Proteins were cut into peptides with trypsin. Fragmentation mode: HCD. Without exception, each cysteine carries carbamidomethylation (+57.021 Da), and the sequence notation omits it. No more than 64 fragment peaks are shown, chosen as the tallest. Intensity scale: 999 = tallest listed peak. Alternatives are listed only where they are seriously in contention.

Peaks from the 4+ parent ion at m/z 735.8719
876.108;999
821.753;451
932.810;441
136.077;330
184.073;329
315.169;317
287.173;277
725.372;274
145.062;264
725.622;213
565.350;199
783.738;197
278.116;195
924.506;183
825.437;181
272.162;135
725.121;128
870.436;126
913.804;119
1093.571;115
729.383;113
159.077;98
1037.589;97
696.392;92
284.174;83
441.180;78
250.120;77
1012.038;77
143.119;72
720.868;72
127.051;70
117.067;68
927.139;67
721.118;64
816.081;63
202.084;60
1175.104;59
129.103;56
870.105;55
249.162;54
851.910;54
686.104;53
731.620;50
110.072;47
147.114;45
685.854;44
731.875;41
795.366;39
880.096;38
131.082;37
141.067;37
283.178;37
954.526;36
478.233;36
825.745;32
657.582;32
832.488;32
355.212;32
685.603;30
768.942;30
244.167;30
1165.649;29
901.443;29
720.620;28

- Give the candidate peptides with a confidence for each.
  (+43.01)-TGLYNYYDDEKEKLQIVEMPLAHK
Conf.: 0.99

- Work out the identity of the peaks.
  y21+++ = 876.108, y20+++ = 821.753, y23+++ = 932.810, Imm-Y = 136.077, b2-H2O = 184.073, b3 = 315.169, a3 = 287.173, b1 = 145.062, y5 = 565.350, y19+++ = 783.738, internal YN = 278.116, y8 = 924.506, y7 = 825.437, y22+++ = 913.804, y18++ = 1093.571, y18+++ = 729.383, y9 = 1037.589, y6 = 696.392, y2 = 284.174, internal YNY = 441.180, internal YN-CO = 250.120, y17++ = 1012.038, a1 = 117.067, b2 = 202.084, y19++ = 1175.104, y1-H2O = 129.103, y22++++ iso2 = 686.104, p-NH3++++ = 731.620, Imm-H = 110.072, y1 = 147.114, y22++++ iso1 = 685.854, p-NH3++++ iso1 = 731.875, y5++ = 283.178, y16++ = 954.526, b4 = 478.233, y14++ = 832.488, y3 = 355.212, y22++++ = 685.603, y10 = 1165.649